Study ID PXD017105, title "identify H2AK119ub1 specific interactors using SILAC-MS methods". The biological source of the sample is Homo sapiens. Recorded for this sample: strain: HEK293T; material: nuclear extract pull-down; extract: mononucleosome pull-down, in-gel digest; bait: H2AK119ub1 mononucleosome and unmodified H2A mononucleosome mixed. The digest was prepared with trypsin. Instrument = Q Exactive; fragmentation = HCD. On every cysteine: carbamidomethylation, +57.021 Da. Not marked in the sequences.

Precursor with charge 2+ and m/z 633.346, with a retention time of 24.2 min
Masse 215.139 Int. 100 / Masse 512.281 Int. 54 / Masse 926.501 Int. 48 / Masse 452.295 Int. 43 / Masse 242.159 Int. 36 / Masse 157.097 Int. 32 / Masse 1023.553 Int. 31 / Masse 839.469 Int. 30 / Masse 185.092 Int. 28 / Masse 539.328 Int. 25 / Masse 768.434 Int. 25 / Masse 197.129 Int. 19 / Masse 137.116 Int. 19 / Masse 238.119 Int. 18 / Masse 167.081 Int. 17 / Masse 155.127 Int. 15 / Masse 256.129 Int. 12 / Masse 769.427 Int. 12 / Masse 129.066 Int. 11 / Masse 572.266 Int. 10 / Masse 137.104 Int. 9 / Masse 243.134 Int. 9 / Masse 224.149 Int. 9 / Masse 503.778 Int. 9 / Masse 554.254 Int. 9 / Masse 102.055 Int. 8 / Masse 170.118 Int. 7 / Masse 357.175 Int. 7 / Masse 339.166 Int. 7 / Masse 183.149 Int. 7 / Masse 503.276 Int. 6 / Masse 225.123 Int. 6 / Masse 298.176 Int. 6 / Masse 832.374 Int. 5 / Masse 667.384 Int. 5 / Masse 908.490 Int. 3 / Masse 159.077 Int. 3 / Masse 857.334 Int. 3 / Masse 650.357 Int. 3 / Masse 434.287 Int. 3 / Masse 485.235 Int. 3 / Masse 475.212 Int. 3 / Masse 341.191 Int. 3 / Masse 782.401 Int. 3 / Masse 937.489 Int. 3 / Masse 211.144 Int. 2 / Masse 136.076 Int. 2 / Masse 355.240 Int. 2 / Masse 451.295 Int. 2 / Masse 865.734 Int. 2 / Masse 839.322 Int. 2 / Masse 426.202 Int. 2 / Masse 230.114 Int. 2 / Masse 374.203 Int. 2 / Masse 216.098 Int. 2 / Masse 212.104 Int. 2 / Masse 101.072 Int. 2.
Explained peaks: y1 +K(+8.01) (155.127), y2 +S (242.159), y3 +I (355.240), y4 +P (452.295), y5 +S (539.328), y6 +Q (667.384), y7 +T (768.434), y8 +A (839.469), y9 +S (926.501), y10 +P (1023.553), y10^2 (512.281), b2 +EI (243.134), y1-H2O (137.116), y2-H2O (224.149), y4-H2O (434.287), y6-NH3 (650.357), y9-H2O (908.490), y10-H2O^2 (503.276), b2-H2O (225.123), a1 (102.055), a2 (215.139), internal-PS-CO (157.097), internal-SA (159.077), internal-PS-H2O (167.081), internal-IP-CO (183.149), internal-PS (185.092), internal-IP (211.144), internal-TQ-H2O (212.104), internal-QS (216.098), internal-TQ (230.114), internal-PSA-H2O (238.119), internal-PSA (256.129), internal-IPS (298.176), internal-PSAT (357.175), internal-PSATQ (485.235), internal-PSATQS (572.266), immonium Q (101.072)
ID: EIPSATQSPISK(+8.01) [99%]
Molecular formula: C48[13C]6H92N12[15N]2O20 | Matched intensity: 85% | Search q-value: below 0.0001 | Source protein: Myb-binding protein 1A (MYBBP1A, Q9BQG0) | Stretches of unproven order: E1-I2